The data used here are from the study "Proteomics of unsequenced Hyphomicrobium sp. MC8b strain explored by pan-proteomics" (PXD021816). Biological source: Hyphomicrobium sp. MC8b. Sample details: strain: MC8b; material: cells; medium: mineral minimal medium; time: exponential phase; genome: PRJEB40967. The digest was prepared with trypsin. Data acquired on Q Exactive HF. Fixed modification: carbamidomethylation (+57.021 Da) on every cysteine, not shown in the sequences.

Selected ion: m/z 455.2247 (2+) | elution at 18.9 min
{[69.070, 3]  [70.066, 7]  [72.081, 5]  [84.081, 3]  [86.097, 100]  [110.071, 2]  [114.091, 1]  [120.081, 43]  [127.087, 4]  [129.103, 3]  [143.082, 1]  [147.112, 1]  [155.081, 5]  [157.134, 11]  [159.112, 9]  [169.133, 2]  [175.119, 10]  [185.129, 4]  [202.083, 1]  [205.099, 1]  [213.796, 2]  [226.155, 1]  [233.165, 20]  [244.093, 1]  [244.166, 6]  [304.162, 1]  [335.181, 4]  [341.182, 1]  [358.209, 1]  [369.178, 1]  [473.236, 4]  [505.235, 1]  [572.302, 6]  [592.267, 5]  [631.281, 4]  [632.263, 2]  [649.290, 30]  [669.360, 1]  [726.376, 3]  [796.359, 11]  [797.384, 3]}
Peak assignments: 175.119 y1 +R, 304.162 y2 +E, 505.235 y4 +SN, 592.267 y5 +S, 649.290 y6 +G, 796.359 y7 +F, 631.281 y6-18, 632.263 y6-17, 233.165 a2, 202.083 int SN, 244.093 int NE, 86.097 imm L/I, 120.081 imm F
Proposed peptide: IFGSSNER
Probability: 0.99
Mods: none | Elemental formula: C38H60N12O14 | Monoisotopic mass: 908.4352 Da | Precursor mass error: -0.4 ppm | Matched intensity: 70% | Backbone bonds with an ion: 6 of 7 | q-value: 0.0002 | Observed mass: 908.435 Da